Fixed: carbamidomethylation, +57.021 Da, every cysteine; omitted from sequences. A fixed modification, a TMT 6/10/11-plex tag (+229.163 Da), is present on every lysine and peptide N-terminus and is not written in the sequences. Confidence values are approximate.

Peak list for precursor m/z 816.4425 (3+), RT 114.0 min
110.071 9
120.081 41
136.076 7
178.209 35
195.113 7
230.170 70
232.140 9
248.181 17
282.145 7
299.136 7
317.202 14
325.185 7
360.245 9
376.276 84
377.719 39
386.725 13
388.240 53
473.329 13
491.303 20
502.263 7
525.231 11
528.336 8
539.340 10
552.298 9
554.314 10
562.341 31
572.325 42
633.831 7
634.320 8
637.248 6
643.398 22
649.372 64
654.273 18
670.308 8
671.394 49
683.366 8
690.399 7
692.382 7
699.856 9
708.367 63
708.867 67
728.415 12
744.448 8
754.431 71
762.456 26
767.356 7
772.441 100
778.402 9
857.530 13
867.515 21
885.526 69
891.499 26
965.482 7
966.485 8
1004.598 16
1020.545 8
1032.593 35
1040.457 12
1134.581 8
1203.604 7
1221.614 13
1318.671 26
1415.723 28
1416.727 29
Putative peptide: SAPSVTLFPPSNEELSAN(deam)K (prob. 99%)
Modified residues: deamidation on N18
Formula: C103[13C]8H177N23[15N]2O36
Intensity explained: 82%
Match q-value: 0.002
Observed mass: 2446.306 Da
Fragment matches:
m/z 376.276: y1+
m/z 491.303: y2+
m/z 562.341: y3+
m/z 649.372: y4+
m/z 762.456: y5+
m/z 891.499: y6+
m/z 1020.545: y7+
m/z 1134.581: y8+
m/z 1221.614: y9+
m/z 1318.671: y10+
m/z 1415.723: y11+
m/z 708.367: y11++
m/z 317.202: b1+
m/z 388.240: b2+
m/z 572.325: b4+
m/z 671.394: b5+
m/z 772.441: b6+
m/z 885.526: b7+
m/z 1032.593: b8+
m/z 744.448: y5-H2O+
m/z 502.263: y7-NH3++
m/z 1203.604: y9-H2O+
m/z 699.856: y11-NH3++
m/z 554.314: b4-H2O+
m/z 754.431: b6-H2O+
m/z 867.515: b7-H2O+
m/z 360.245: a2+
m/z 643.398: a5+
m/z 857.530: a7+
m/z 1004.598: a8+
m/z 195.113: int PP
m/z 282.145: int PPS
m/z 299.136: int PSN
m/z 525.231: int PPSNE
m/z 654.273: int PPSNEE
m/z 670.308: int PSNEEL
m/z 120.081: imm F
m/z 230.170: tag ion
m/z 708.867: y11++ isotope
m/z 1416.727: y11+ isotope

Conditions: Species sampled: Felis catus. enzyme=trypsin. Acquisition was done on Orbitrap Fusion Lumos.